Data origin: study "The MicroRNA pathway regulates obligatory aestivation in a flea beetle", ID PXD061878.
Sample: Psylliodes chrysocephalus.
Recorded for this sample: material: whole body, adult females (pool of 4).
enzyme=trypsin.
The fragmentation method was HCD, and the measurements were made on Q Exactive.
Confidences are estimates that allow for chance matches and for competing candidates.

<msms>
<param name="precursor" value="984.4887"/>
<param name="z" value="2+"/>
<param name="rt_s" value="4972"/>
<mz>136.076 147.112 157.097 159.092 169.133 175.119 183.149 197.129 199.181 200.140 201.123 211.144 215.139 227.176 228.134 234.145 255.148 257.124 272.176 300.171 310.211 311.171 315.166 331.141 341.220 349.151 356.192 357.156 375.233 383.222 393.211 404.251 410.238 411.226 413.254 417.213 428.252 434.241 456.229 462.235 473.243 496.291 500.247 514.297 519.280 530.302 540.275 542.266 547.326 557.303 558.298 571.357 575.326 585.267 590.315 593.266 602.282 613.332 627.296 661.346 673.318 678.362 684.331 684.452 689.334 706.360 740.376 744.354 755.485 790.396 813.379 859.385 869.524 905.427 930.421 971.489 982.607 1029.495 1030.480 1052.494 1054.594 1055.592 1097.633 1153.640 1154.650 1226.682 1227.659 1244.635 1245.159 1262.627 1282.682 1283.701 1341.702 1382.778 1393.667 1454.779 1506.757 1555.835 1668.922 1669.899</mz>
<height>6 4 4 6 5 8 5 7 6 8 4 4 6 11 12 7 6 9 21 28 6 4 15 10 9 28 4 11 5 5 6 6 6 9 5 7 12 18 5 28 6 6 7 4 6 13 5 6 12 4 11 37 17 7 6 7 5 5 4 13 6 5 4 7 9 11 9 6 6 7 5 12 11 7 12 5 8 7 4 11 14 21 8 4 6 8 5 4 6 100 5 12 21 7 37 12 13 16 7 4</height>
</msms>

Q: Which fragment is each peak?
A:
  147.112 y1
  234.145 y2
  315.166 internal SNL
  331.141 b3-H2O
  341.220 internal NLL
  349.151 b3
  404.251 y4
  428.252 internal SNLL
  434.241 a4
  462.235 b4
  473.243 internal PIFD
  519.280 y5
  557.303 b5-H2O
  558.298 b5-NH3
  590.315 y6
  602.282 internal PIFDE
  661.346 y7
  673.318 internal PIFDEA
  678.362 a6
  689.334 b6-NH3
  706.360 b6
  790.396 y8
  905.427 y9
  1052.494 y10
  1262.627 y12
  1393.667 y13
  1506.757 y14

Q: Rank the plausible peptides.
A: FSNLLMPIFDEAADAVSK
Confidence in the match: 99%

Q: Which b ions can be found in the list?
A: b3, b4 and b6.

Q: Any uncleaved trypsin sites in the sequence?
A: None were missed.